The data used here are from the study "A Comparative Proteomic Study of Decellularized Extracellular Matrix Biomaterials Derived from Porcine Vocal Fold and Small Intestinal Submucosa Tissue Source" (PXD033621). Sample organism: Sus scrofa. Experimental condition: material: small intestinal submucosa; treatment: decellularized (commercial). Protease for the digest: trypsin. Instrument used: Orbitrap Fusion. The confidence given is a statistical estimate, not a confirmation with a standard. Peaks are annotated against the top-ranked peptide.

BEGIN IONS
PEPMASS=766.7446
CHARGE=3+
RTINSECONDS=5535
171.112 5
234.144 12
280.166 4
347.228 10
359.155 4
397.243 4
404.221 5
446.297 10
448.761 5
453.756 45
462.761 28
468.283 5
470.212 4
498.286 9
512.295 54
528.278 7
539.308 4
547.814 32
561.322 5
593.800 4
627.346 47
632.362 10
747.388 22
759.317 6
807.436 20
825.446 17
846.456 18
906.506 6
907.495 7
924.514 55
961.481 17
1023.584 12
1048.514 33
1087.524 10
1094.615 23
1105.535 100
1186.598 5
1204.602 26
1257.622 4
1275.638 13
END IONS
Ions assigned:
234.144 → y_2
347.228 → y_3
446.297 → y_4
561.322 → y_5
632.362 → y_6
747.388 → y_7
846.456 → y_8
961.481 → y_9
1048.514 → y_10
1105.535 → y_11
1204.602 → y_12
1275.638 → y_13
528.278 → b_4
627.346 → b_5
825.446 → b_7
924.514 → b_8
462.761 → b_8++
1023.584 → b_9
512.295 → b_9++
1094.615 → b_10
547.814 → b_10++
1087.524 → y_11-H2O
1186.598 → y_12-H2O
593.800 → y_12-H2O++
1257.622 → y_13-H2O
807.436 → b_7-H2O
404.221 → b_7-H2O++
906.506 → b_8-H2O
907.495 → b_8-NH3
453.756 → b_8-H2O++
171.112 → internal VA
359.155 → internal VGSD
397.243 → internal VVPT
468.283 → internal PTVVA
Top candidate: K[+58.0055]QNVVPTVVAVGSDVDADVLSK
Conf.: 0.70
Close rivals: other (confidence 0.30)
Observed mass: 2297.212 Da